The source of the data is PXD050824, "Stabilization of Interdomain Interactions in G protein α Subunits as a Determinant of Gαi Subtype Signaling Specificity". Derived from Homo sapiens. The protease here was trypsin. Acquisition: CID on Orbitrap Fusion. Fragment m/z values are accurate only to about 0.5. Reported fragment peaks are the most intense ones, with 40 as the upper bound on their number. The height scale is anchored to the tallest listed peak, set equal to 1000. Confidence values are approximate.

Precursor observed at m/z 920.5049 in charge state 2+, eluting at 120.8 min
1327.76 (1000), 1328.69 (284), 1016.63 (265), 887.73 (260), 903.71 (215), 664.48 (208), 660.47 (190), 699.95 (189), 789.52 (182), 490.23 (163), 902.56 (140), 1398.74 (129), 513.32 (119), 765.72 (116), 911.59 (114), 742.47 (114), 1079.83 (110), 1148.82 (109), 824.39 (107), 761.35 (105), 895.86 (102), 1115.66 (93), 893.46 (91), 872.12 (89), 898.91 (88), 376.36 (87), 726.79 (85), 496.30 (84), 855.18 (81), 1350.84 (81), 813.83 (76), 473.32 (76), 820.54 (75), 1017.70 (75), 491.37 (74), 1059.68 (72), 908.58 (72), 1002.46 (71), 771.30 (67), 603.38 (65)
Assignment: VNVEAPDVNLEGLGGK[+229.1629]
Confidence in the match: very high, 99%
Elemental formula: C77[13C]4H135N20[15N]O27; Error: +0.6 ppm; Matched intensity: 66%; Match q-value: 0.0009; Source protein: Neuroblast differentiation-associated protein AHNAK (AHNAK, Q09666); Position in protein: 664-679; Precursor neutral mass: 1838.995 Da
Fragment assignments: 376.36 y1 | 490.23 y3 | 603.38 y4 | 660.47 y5 | 789.52 y6 | 902.56 y7 | 1016.63 y8 | 1115.66 y9 | 1327.76 y11 | 664.48 y11++ | 1398.74 y12 | 699.95 y12++ | 813.83 y14++ | 513.32 b5 | 824.39 b8 | 1350.84 b13 | 473.32 y3-NH3 | 496.30 b5-NH3 | 911.59 parent-H2O++ | 491.37 y3 M+1 | 1017.70 y8 M+1 | 1328.69 y11 M+1